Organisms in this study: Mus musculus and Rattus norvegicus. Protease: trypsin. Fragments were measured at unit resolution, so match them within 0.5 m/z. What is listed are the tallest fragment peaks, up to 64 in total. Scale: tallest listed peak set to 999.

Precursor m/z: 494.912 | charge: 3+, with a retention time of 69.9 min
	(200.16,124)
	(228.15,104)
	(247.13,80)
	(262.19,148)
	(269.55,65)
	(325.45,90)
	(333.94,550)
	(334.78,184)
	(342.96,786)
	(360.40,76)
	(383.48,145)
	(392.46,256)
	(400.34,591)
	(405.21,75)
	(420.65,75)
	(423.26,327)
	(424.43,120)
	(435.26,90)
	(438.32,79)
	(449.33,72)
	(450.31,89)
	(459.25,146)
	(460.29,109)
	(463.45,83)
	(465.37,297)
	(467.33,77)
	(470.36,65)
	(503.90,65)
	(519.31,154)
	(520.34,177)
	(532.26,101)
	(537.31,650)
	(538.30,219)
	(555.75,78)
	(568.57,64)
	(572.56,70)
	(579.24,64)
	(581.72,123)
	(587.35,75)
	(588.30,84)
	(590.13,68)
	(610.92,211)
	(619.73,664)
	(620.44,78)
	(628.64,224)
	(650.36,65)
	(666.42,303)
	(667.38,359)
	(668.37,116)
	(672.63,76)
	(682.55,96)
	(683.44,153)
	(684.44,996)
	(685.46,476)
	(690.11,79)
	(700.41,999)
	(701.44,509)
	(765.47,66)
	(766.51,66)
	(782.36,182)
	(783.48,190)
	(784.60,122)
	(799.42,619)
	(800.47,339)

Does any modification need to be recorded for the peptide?
No, nothing to report.

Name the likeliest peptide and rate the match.
1. NLEDDIVFNTFR (prob. 0.99)

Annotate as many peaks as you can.
423.26 y(3), 537.31 y(4), 684.44 y(5), 342.96 y(5)^2+, 783.48 y(6), 392.46 y(6)^2+, 628.64 y(10)^2+, 228.15 b(2), 587.35 b(5), 700.41 b(6), 799.42 b(7), 400.34 b(7)^2+, 405.21 y(3)-H2O, 519.31 y(4)-H2O, 520.34 y(4)-NH3, 667.38 y(5)-NH3, 765.47 y(6)-H2O, 200.16 a(2), 424.43 y(3) isotope, 538.30 y(4) isotope, 668.37 y(5)-NH3 isotope, 685.46 y(5) isotope, 701.44 b(6) isotope, 784.60 y(6) isotope, 800.47 b(7) isotope

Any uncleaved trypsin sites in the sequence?
None were missed.

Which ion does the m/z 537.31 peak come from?
It is y(4) at m/z 537.31: the last 4 residues (NTFR), charge 1+.

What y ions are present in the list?
y3, y4, y5, y6 and y10.